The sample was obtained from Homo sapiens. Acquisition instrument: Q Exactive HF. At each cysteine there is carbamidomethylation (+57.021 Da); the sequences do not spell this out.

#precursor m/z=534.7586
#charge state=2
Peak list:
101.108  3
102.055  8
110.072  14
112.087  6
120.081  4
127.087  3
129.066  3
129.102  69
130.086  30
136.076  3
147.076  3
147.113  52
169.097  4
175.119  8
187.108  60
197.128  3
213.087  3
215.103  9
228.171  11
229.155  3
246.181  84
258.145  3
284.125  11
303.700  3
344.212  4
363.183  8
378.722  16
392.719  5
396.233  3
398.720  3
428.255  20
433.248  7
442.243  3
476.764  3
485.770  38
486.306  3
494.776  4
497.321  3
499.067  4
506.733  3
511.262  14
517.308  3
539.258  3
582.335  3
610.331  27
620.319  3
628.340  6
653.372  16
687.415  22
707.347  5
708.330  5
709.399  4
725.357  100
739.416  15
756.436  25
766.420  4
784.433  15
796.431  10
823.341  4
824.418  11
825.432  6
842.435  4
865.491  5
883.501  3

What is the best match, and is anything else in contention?
1) DVS[Phospho]GLRDVK (99%)

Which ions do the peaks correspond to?
Imm-K	101.108
Imm-R-NH3	112.087
y1-H2O	129.102
y1-NH3	130.086
y1	147.113
a2	187.108
b2	215.103
y2-H2O	228.171
y2-NH3	229.155
y2	246.181
b3-H3PO4	284.125
y6^2	344.212
b7-H3PO4^2	363.183
y7-H3PO4^2	378.722
y8-H3PO4^2	428.255
internal GLRD	442.243
parent-H3PO4^2	485.770
y4	517.308
b6-H3PO4	610.331
y6	687.415
b7-H3PO4	725.357
y7-H3PO4	756.436
b7	823.341

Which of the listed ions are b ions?
b2 and b7.

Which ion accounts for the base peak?
The ion b7-H3PO4 accounts for m/z 725.357: the first 7 residues (DVSGLRD), charge 1+ after loss of phosphoric acid.

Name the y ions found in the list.
y1, y2, y4 and y6.